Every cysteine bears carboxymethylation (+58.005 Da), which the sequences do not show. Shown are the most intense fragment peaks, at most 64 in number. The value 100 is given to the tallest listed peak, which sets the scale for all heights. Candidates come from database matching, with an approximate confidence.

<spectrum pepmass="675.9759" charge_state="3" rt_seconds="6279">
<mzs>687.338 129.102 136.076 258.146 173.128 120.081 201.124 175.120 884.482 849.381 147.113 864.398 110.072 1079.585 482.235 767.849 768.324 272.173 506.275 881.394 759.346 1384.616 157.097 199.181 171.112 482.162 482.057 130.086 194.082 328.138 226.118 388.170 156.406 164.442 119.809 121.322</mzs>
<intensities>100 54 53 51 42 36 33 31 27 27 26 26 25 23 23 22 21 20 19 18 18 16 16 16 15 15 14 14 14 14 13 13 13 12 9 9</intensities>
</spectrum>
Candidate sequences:
1. SGLAYCPNDYHQLFSPR	0.99
Elemental formula: C90H128N24O28S
Calculated monoisotopic mass: 2024.9051 Da
Mass error: +0.4 ppm
Matched intensity: 47%
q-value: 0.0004
Source protein: Leupaxin (LPXN, O60711)
Protein positions: 194-210
Protein's organism: Homo sapiens
Residues the ladder does not order: S1-L3, P7-Y10, H11-L13, F14-S15
Identified fragments: {"Imm-H": 110.072, "Imm-F": 120.081, "Imm-Y": 136.076, "int(GL)": 171.112, "y(1)": 175.120, "b(3)": 258.146, "y(2)": 272.173, "y(4)": 506.275, "y(11)++": 687.338, "y(12)++": 767.849, "y(13)++": 849.381, "y(7)": 884.482}

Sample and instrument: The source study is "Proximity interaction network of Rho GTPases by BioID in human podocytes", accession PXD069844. The sample derives from Homo sapiens. Sample conditions: material: immortalized podocytes, streptavidin pulldown; treatment: BioID bait Cdc42; genotype: wild type. The digestion used trypsin. The spectra were recorded on Orbitrap Fusion.